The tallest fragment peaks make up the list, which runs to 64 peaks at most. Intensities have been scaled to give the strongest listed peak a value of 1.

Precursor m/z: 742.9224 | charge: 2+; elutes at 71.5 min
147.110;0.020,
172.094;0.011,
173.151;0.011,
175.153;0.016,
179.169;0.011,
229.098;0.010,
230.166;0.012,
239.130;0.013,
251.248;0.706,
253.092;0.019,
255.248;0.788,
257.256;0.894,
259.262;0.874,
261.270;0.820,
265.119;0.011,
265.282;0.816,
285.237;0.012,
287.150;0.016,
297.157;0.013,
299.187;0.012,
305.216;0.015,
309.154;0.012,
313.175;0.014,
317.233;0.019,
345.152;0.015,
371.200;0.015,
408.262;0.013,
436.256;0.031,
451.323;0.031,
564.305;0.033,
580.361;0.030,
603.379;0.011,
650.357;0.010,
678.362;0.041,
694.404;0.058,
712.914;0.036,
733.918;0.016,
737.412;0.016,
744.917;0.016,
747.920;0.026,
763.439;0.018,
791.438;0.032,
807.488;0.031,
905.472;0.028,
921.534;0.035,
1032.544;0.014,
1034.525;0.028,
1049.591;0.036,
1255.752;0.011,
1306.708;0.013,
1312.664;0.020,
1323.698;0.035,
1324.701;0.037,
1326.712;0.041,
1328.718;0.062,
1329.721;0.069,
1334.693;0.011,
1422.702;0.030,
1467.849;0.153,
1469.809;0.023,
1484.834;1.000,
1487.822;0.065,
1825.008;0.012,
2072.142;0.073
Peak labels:
- 451.32: y1 +K(tmtpro)
- 580.36: y2 +E
- 694.40: y3 +N
- 807.49: y4 +L
- 921.53: y5 +N
- 1049.59: y6 +Q
- 436.26: b1 +(tmtpro)-M
- 564.31: b2 +Q
- 678.36: b3 +N
- 791.44: b4 +L
- 905.47: b5 +N
- 1034.53: b6 +E
- 408.26: a1
- 650.36: a3
- 763.44: a4
- 733.92: prec-18^2
- 1484.83: prec
- 305.22: tag ion
Best match: (tmtpro)-MQNLNEK(tmtpro) (90%)
Elemental formula: C51[13C]14H111N13[15N]4O19S
Mass error: -0.8 ppm
Intensity explained: 20%
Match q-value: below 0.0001
Protein match: IKBKB interacting protein (Ikbip, G3I2N0)
Position in protein: 142-148
Taxon: Cricetulus griseus
Order not fixed by the main ion series: none

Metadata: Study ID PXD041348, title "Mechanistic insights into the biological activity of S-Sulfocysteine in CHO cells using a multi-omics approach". organism=Cricetulus griseus. Sample conditions: run type: fraction series; strain: CHO-K1 GS; material: cells; extract: tryptic peptides, high pH reversed-phase fraction; fraction: fraction 3. Protease for the digest: trypsin. Source instrument: timsTOF Pro.